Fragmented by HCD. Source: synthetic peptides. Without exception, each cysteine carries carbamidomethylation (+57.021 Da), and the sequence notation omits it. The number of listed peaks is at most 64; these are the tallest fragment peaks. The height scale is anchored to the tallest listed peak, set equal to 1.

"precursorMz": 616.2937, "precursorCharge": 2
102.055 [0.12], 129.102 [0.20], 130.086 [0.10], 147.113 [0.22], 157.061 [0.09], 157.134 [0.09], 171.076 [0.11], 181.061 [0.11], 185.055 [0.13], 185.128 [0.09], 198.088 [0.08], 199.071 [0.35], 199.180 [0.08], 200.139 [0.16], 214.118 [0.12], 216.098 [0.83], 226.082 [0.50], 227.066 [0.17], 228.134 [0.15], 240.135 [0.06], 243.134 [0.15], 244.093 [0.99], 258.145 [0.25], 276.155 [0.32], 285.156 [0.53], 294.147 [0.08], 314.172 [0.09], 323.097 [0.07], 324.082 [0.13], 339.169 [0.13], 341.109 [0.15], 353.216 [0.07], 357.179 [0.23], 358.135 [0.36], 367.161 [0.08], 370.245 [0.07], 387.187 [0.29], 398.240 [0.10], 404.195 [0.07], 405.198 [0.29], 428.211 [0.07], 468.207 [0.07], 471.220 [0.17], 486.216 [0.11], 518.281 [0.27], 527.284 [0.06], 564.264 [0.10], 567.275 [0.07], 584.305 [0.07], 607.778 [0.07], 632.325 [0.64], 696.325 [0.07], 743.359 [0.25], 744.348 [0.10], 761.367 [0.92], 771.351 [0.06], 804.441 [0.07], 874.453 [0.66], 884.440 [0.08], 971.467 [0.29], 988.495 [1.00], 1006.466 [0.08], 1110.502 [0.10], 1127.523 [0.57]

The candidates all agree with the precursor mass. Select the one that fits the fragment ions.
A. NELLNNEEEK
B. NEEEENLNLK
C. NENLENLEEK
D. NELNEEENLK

C: NENLENLEEK. Ion matches (b and y): 7 for A, 3 for B, 11 for C and 7 for D.

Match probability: 99%
Peaks accounted for: 102.055: Imm-E, 129.102: y1-18, 130.086: y1-17, 147.113: y1, 200.139: int(NL-28), 216.098: a2, 226.082: b2-18, 227.066: b2-17, 228.134: int(NL), 243.134: int(LE), 244.093: b2, 258.145: y2-18, 276.155: y2, 339.169: int(ENL-18), 341.109: b3-17, 357.179: int(ENL), 358.135: b3, 387.187: y3-18, 405.198: y3, 471.220: b4, 486.216: int(ENLE), 518.281: y4, 607.778: parent-17^2, 632.325: y5, 743.359: y6-18, 744.348: y6-17, 761.367: y6, 874.453: y7, 971.467: y8-17, 988.495: y8